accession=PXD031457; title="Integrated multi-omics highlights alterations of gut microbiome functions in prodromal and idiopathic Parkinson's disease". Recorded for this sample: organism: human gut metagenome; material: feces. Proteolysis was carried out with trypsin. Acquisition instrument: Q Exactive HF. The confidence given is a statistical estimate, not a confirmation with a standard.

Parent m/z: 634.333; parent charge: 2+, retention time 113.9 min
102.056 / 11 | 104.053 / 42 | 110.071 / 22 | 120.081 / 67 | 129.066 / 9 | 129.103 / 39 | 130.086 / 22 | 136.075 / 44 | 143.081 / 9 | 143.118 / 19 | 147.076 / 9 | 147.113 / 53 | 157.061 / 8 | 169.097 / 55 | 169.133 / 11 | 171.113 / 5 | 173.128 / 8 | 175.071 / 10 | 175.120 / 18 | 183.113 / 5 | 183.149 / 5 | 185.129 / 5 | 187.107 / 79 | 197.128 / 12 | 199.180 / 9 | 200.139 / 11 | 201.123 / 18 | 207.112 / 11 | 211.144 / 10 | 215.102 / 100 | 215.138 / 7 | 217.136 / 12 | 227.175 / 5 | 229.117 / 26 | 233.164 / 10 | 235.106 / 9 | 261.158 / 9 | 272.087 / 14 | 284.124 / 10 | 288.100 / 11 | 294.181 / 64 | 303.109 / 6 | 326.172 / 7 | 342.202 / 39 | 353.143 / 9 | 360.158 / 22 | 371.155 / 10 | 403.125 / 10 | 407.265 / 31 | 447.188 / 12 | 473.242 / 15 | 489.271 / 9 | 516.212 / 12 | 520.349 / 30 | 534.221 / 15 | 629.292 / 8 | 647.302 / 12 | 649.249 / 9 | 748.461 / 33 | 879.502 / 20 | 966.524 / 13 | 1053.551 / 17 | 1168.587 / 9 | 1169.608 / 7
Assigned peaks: 147.113 [y1 +K] | 294.181 [y2 +F] | 407.265 [y3 +L] | 520.349 [y4 +L] | 748.461 [y6 +ID] | 879.502 [y7 +M] | 966.524 [y8 +S] | 1168.587 [y10 +DS] | 215.102 [b2 +VD] | 129.103 [y1-H2O] | 130.086 [y1-NH3] | 284.124 [b3-H2O] | 371.155 [b4-H2O] | 187.107 [a2] | 147.076 [int SS-CO] | 157.061 [int SS-H2O] | 175.071 [int SS] | 199.180 [int LL-CO] | 201.123 [int ID-CO] | 227.175 [int LL] | 229.117 [int ID] | 233.164 [int LF-CO] | 261.158 [int LF] | 342.202 [int IDL] | 360.158 [int MID] | 447.188 [int SMID] | 473.242 [int MIDL] | 489.271 [int DLLF] | 104.053 [immonium M] | 120.081 [immonium F]
Proposed sequence: VDSSMIDLLFK
Confidence: high
Molecular formula: C57H94N12O18S; Intensity explained: 65%; Cleavages seen: 9 of 10; Residues whose order the peaks leave open: I6-D7